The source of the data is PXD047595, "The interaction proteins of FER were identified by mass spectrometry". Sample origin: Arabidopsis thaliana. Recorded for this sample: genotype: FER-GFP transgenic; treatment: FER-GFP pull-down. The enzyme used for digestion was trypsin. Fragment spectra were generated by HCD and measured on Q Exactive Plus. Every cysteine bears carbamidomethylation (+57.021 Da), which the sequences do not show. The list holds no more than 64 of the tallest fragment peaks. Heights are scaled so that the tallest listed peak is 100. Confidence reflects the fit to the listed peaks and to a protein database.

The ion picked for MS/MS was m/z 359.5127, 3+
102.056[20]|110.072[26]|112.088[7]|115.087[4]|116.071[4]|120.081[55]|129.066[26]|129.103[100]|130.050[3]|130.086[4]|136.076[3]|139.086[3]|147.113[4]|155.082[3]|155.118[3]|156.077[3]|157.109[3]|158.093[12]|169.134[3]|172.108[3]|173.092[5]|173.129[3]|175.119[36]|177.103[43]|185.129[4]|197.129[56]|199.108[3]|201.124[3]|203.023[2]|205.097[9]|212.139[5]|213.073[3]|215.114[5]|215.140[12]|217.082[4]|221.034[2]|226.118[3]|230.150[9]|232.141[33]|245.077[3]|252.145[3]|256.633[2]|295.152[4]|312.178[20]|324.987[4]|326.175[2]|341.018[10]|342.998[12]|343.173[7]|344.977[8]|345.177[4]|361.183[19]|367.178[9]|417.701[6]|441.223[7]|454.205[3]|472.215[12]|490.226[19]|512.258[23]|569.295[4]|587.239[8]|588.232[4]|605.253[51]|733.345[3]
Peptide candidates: {"EITKDEEGR": "99%"}
PTMs: none
Theoretical neutral mass: 1075.5146 Da
Explained intensity: 36%
Bond coverage: 7 of 8
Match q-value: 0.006
Precursor neutral mass: 1075.516 Da
Stretches of unproven order: E1-I2
Peak identities:
a1 102.056
immonium R-NH3 112.088
y1-H2O 157.109
y1-NH3 158.093
y1 175.119
y2-NH3 215.114
a2 215.140
y2 232.141
b3-H2O 326.175
y3-H2O 343.173
int(TKD) 345.177
y3 361.183
y6²⁺ 367.178
y7²⁺ 417.701
y4-H2O 472.215
y4 490.226
b5-H2O 569.295
y5-H2O 587.239
y5-NH3 588.232
y5 605.253
y6 733.345